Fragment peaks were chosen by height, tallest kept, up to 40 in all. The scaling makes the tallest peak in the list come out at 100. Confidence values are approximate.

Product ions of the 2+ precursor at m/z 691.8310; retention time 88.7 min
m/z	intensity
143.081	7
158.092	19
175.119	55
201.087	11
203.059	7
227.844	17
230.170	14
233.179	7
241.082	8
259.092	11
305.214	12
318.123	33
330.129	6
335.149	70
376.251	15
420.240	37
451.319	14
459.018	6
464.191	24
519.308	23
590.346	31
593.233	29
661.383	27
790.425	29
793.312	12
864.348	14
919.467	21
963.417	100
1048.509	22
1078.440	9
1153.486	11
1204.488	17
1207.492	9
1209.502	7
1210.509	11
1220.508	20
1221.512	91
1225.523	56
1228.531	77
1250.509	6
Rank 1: [+304.2071]-DVAAEEEC[+57.0215]R (confidence 99%)
PTMs: a TMTpro tag on the N-terminus and carbamidomethylation on C8; Matched intensity: 60%; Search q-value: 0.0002; Protein's organism: Homo sapiens; Observed mass: 1381.647 Da; Residues whose order the peaks leave open: none
Annotated peaks: 143.081 int(AA); 158.092 y1-NH3+; 175.119 y1+; 201.087 int(AE); 241.082 int(EE-H2O); 259.092 int(EE); 305.214 cleaved tag; 318.123 y2-NH3+; 330.129 int(AEE); 335.149 y2+; 420.240 b1+; 464.191 y3+; 519.308 b2+; 590.346 b3+; 593.233 y4+; 661.383 b4+; 790.425 b5+; 793.312 y6+; 864.348 y7+; 919.467 b6+; 963.417 y8+; 1048.509 b7+

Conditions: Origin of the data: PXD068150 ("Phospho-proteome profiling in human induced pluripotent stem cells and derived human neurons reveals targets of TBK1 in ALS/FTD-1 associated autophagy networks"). The sample under study is from Homo sapiens. Sample details: method: TMTpro 18-plex, Orbitrap HCD MS2. Proteins were digested with trypsin. Precursor fragmentation: HCD.